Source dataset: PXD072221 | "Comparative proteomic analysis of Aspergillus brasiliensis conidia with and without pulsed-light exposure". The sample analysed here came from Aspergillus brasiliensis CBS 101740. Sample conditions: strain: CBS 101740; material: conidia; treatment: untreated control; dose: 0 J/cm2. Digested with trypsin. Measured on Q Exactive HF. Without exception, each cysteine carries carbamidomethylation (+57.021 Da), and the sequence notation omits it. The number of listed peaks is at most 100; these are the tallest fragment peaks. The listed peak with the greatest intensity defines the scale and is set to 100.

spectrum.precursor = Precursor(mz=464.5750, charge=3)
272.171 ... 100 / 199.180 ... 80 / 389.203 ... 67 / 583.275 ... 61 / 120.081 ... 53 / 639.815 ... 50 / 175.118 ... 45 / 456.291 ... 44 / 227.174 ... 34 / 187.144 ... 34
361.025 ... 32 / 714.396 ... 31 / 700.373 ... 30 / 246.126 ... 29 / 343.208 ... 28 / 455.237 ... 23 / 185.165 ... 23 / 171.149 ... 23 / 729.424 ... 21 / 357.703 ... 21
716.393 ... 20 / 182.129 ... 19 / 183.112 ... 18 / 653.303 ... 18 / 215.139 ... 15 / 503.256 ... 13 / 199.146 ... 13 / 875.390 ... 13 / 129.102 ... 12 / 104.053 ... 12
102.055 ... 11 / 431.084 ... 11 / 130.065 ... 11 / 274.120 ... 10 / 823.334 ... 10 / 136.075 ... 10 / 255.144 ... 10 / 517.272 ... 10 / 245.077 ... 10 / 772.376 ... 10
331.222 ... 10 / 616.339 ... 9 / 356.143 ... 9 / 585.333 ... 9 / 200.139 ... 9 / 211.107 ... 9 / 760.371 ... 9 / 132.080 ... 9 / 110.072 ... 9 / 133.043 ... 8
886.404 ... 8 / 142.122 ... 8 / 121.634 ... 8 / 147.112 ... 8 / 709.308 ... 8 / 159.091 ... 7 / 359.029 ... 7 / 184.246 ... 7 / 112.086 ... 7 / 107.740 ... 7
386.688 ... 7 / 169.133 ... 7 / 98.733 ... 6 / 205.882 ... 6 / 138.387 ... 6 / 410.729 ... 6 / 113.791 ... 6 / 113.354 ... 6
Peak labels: y1 +R (175.118) | y2 +P (272.171) | y3 +A (343.208) | y6(2+) +YRD (389.203) | y8(2+) +LD (503.256) | y9(2+) +C (583.275) | y10(2+) +L (639.815) | b2 +IL (227.174) | y2-NH3 (255.144) | y7-NH3 (875.390) | b6-H2O (760.371) | a2 (199.180) | internal LC-CO (246.126) | internal LC (274.120) | Imm-R-NH3 (112.086) | Imm-C(cam) (133.043) | Imm-Y (136.075)
Suggested sequence: ILCLDYRDAPR (prob. 0.99)
PTMs: only the fixed ones; Theoretical neutral mass: 1390.7027 Da; Precursor mass error: +0.3 ppm; Share of listed intensity explained: 44%; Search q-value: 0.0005; From protein: sphingolipid C(9)-methyltransferase (ASPBRDRAFT_34826, A0A1L9U4Z8); Species: Aspergillus brasiliensis; Precursor neutral mass: 1390.703 Da; Residues whose order the peaks leave open: L4-D5, Y6-D8